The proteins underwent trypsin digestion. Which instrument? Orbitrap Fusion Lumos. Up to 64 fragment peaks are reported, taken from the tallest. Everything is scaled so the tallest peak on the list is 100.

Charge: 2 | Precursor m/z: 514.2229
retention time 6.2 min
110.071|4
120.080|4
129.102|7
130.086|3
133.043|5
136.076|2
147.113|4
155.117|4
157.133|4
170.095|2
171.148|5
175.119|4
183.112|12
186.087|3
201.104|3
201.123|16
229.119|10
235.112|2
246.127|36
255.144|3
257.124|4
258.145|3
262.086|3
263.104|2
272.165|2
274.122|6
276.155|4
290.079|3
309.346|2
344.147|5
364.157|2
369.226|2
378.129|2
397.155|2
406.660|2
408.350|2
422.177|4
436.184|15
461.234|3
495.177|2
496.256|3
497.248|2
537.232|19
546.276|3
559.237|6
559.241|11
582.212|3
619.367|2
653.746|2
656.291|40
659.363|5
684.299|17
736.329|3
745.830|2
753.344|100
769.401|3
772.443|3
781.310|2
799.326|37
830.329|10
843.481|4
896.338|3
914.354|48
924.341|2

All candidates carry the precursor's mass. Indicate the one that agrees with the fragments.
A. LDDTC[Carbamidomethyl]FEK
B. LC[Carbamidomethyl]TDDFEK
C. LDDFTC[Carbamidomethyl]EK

C, which is LDDFTC[Carbamidomethyl]EK. Totals of matched b and y ions: 7 for A, 4 for B and 9 for C.

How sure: 99%
Peak labels: 147.113 y1+, 276.155 y2+, 436.184 y3+, 537.232 y4+, 684.299 y5+, 799.326 y6+, 914.354 y7+, 229.119 b2+, 344.147 b3+, 129.102 y1-H2O+, 130.086 y1-NH3+, 258.145 y2-H2O+, 781.310 y6-H2O+, 896.338 y7-H2O+, 201.123 a2+, 378.129 internal DDF, 120.080 imm(F), 133.043 imm(C(cam))